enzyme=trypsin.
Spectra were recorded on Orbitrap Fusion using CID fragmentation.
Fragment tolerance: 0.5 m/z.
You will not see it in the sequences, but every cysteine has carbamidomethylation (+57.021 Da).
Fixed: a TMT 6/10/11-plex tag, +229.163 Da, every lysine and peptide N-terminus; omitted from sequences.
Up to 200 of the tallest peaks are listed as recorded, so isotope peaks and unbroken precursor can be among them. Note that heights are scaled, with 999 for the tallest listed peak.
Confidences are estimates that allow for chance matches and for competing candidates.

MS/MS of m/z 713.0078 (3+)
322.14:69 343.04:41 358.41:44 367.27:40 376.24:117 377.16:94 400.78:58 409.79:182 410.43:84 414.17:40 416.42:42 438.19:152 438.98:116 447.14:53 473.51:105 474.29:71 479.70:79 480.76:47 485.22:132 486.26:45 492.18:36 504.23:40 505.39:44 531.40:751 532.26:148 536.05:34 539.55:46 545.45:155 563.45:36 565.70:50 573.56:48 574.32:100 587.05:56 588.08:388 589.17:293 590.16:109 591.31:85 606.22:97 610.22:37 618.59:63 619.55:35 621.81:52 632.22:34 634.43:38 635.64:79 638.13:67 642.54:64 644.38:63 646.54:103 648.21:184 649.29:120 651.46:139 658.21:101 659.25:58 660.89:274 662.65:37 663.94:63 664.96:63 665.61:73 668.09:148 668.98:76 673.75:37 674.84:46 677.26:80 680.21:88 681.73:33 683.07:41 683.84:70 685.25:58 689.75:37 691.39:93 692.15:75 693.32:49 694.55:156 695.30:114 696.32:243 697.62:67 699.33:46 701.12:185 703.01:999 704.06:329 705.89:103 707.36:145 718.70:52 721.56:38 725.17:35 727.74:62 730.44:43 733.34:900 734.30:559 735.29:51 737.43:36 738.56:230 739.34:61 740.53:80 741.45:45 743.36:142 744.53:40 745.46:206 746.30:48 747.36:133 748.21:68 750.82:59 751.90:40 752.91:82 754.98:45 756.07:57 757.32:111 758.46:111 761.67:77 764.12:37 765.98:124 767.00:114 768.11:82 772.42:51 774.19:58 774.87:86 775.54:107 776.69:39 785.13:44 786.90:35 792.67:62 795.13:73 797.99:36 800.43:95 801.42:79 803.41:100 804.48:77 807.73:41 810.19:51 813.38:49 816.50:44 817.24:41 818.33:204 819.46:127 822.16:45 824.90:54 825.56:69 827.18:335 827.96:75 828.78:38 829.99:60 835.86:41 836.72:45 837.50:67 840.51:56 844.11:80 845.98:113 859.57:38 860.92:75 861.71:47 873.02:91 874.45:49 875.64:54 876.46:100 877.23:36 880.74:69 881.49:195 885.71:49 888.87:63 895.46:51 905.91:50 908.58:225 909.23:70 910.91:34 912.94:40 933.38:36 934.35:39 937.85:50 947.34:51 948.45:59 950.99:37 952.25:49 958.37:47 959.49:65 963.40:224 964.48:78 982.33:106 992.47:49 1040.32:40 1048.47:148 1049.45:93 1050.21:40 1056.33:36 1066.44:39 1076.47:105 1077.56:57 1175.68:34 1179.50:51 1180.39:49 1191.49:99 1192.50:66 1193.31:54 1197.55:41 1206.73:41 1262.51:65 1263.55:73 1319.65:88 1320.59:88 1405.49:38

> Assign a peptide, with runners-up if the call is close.
CPFVPQMGDEVYYFR
Estimated probability: 0.99

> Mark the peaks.
- 322.14: y2+
- 485.22: y3+
- 648.21: y4+
- 747.36: y5+
- 876.46: y6+
- 1048.47: y8+
- 1179.50: y9+
- 703.01: y11++
- 733.34: b4+
- 958.37: b6+
- 545.45: b7++
- 745.46: b11++
- 827.18: b12++
- 908.58: b13++
- 606.22: a3+
- 486.26: y3+ isotope
- 734.30: b4+ isotope
- 748.21: y5+ isotope
- 1049.45: y8+ isotope

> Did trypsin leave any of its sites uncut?
No.

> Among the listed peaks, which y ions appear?
y2, y3, y4, y5, y6, y8, y9 and y11.

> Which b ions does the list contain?
b4, b6, b7, b11, b12 and b13.